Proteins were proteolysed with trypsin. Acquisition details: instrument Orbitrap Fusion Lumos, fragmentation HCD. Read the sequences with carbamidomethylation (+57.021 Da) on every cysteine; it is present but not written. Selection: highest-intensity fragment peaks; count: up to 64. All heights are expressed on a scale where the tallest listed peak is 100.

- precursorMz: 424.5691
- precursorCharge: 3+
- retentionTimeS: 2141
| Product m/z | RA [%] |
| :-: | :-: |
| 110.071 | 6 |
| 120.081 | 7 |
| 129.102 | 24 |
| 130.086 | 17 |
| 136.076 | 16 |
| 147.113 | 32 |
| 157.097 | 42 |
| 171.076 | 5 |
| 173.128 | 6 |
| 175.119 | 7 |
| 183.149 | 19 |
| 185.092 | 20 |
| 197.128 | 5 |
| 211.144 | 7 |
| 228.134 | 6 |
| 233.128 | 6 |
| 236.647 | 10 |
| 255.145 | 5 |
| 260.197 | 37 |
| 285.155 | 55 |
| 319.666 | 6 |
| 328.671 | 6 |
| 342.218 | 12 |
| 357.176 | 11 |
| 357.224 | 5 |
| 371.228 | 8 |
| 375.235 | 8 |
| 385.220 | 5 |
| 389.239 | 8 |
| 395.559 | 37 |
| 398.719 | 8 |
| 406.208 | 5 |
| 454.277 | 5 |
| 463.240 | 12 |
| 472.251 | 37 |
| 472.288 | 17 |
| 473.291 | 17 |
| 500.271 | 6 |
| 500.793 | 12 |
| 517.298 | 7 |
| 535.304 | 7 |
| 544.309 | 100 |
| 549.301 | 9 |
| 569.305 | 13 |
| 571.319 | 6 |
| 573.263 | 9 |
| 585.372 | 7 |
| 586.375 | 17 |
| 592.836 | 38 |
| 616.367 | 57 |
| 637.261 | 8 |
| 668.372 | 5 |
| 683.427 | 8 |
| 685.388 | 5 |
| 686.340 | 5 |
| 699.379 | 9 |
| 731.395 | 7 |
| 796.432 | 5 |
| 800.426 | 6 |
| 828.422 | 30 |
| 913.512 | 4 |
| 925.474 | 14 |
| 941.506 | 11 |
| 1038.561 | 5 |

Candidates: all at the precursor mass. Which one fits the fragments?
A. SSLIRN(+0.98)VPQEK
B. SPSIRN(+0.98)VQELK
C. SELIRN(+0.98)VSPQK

B, namely SPSIRN(+0.98)VQELK.

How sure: 0.98
Annotation: 129.102 -> y1-H2O, 130.086 -> y1-NH3, 147.113 -> y1, 157.097 -> a2, 185.092 -> b2, 228.134 -> internal VQ, 260.197 -> y2, 319.666 -> b6-H2O 2+, 328.671 -> b6 2+, 357.176 -> internal VQE, 357.224 -> internal SIR, 371.228 -> y3-H2O, 385.220 -> internal IRN(+0.98), 389.239 -> y3, 395.559 -> y10 3+, 454.277 -> internal PSIR, 472.251 -> internal SIRN(+0.98), 500.271 -> y4-NH3, 500.793 -> y8 2+, 517.298 -> y4, 535.304 -> y9-H2O 2+, 544.309 -> y9 2+, 569.305 -> internal PSIRN(+0.98), 592.836 -> y10 2+, 616.367 -> y5, 668.372 -> internal PSIRN(+0.98)V, 731.395 -> y6